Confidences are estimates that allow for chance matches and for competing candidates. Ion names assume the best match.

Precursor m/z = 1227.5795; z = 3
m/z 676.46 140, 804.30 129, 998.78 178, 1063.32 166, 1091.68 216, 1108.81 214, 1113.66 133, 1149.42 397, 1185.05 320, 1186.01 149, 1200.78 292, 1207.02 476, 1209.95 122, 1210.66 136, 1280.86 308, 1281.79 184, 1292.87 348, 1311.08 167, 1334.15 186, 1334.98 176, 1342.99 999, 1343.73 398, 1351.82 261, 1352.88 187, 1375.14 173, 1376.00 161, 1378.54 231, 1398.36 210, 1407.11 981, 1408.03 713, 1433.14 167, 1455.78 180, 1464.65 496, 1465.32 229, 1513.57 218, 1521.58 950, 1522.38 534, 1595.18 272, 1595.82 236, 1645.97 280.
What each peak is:
ion	m/z
y(13)^2	676.46
y(16)^2	804.30
y(19)^2	998.78
y(20)^2	1063.32
y(10)-NH3 or y(32)-H2O^3	1091.68
y(10)	1108.81
y(21)^2	1113.66
y(22)^2	1149.42
y(23)^2	1185.05
y(12)	1280.86
y(12) M+1	1281.79
y(26)^2	1342.99
y(13)	1351.82
y(13) M+1	1352.88
y(27)^2	1378.54
y(28)^2	1407.11
b(14)	1455.78
y(29)^2 or y(14)	1464.65
y(30)^2	1521.58
y(31)^2	1595.18
Peptide call: YLDTFNDGATNTAATEEM(+15.99)IAALAGDNSEAATFIKK (prob. 90%)
Intensity explained: 56%; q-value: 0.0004; Protein's organism: Butyrivibrio fibrisolvens; Precursor neutral mass: 3679.717 Da

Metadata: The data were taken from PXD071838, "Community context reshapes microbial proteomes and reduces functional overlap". Proteins were subjected to digestion with trypsin. Note that fragmentation was by CID. Fragment tolerance: 0.5 m/z.